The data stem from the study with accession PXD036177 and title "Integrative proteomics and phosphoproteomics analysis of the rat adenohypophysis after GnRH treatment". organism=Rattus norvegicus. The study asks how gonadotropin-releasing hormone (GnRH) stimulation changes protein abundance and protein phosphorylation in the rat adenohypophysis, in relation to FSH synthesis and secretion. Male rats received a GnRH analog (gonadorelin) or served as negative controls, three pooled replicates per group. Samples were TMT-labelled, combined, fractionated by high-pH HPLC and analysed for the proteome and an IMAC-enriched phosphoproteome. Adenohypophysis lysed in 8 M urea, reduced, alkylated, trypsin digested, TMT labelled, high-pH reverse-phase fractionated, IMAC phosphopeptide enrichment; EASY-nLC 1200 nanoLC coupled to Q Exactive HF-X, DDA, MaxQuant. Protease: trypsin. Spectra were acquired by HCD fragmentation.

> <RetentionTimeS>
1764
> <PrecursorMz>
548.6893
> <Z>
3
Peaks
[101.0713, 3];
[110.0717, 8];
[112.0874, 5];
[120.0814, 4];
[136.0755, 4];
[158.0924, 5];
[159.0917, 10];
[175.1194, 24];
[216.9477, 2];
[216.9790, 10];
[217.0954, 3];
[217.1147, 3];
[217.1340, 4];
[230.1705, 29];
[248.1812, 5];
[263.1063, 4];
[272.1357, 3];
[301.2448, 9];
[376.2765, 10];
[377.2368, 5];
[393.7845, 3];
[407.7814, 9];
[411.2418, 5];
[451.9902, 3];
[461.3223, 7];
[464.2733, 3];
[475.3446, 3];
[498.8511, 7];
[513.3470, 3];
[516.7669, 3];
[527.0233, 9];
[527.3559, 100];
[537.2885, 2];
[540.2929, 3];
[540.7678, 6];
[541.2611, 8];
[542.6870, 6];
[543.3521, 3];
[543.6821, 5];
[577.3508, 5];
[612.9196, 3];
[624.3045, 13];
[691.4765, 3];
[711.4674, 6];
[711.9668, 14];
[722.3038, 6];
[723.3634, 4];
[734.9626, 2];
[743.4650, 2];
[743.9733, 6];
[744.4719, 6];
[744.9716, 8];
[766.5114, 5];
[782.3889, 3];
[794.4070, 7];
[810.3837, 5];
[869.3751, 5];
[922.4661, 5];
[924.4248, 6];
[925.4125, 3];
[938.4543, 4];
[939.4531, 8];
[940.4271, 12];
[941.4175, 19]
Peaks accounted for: none made
Peptide: no peptide assigned